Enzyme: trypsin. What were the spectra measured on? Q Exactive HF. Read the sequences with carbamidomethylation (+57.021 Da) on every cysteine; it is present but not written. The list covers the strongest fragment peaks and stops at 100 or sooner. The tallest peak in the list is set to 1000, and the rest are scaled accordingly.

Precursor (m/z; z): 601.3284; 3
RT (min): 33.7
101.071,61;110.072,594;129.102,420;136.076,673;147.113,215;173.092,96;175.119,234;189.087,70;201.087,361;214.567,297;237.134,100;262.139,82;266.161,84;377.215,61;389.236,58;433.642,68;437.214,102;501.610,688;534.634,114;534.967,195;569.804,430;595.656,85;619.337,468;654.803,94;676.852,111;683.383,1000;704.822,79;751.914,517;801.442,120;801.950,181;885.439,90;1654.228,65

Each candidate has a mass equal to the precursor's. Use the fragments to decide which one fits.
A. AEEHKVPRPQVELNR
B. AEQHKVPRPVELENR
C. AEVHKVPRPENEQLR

Answer: C

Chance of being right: 99%
Peak identities: immonium Q 101.07, immonium H 110.07, a2 173.09, y1 175.12, b2 201.09, VH internal 237.13, HK internal 266.16, b4 437.21, y12+++ 501.61, y13+++ 534.63, y13+++ 13C 534.97, y9++ 569.80, p-NH3+++ 595.66, y10++ 619.34, y11++ 683.38, y12++ 751.91, y13++ 801.44, y13++ 13C 801.95, y7 885.44